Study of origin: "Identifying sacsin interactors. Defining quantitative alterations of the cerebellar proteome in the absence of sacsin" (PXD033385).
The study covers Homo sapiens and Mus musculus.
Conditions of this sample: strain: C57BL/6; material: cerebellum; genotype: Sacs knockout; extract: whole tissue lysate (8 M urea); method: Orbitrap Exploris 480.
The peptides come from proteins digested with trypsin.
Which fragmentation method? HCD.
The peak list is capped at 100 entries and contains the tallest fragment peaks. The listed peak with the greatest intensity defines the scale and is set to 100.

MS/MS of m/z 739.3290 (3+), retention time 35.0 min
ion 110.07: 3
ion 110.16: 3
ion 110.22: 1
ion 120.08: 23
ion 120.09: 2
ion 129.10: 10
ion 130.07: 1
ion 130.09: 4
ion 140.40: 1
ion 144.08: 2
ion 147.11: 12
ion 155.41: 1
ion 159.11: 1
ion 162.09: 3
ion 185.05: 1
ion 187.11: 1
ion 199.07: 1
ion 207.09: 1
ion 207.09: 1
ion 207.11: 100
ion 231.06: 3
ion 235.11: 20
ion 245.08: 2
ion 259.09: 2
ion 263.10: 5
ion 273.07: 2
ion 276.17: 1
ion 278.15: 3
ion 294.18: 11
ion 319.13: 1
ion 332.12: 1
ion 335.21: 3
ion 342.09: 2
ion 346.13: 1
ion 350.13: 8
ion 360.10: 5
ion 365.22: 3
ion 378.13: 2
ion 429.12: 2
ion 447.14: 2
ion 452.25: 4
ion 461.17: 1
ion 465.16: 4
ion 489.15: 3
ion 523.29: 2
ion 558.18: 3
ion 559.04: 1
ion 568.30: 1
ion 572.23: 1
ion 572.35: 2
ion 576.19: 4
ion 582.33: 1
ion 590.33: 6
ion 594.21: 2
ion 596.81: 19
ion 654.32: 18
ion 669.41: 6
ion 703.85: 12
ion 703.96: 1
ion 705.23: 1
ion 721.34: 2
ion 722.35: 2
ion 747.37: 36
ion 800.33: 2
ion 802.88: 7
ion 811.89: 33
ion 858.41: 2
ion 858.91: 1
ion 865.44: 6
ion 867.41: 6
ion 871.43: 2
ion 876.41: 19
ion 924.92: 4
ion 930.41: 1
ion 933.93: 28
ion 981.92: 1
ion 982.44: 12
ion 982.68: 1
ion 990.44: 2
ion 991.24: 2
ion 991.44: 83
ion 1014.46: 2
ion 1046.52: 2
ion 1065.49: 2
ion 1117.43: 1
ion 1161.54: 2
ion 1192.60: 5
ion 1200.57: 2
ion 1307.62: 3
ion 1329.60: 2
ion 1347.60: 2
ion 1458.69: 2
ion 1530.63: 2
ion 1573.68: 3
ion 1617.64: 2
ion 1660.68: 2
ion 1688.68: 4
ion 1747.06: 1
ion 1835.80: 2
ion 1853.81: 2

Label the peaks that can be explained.
a2: 207.11
y19²⁺: 991.44
y15²⁺: 747.37
y16²⁺: 811.89
y18²⁺: 933.93
immonium F: 120.08
b2: 235.11
y17²⁺: 876.41
y12²⁺: 596.81
y13²⁺: 654.32
y19-H2O²⁺: 982.44
y1: 147.11
y14²⁺: 703.85
y2: 294.18
y1-H2O: 129.10
b3: 350.13
y16-H2O²⁺: 802.88
y17-H2O²⁺: 867.41
y9: 865.44
internal DDE: 360.10
y12: 1192.60
internal FD: 263.10
y4: 452.25
y18-H2O²⁺: 924.92
b4: 465.16
b5-H2O: 576.19
y1-NH3: 130.09
internal DDEE: 489.15
y3: 365.22
internal DD: 231.06
b5: 594.21
internal DE: 245.08
internal FDD: 378.13
y5: 523.29
internal EE: 259.09
internal DDE-H2O: 342.09
b3-H2O: 332.12
y11²⁺: 568.30
y2-H2O: 276.17

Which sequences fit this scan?
SFDDEESVDGNRPSSAASAFK
Reliability: very high, 99%

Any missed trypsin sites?
None present.

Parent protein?
CLIP-associating protein 2 (CLASP2, O75122, Homo sapiens), residues 8 to 28 (other genes whose proteins hold it: 1).

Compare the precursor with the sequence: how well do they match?
The theoretical m/z is 739.3295, which gives an error of -0.6 ppm.

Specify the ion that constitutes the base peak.
It is a2 at m/z 207.11: the first 2 residues (SF), charge 1+, minus CO.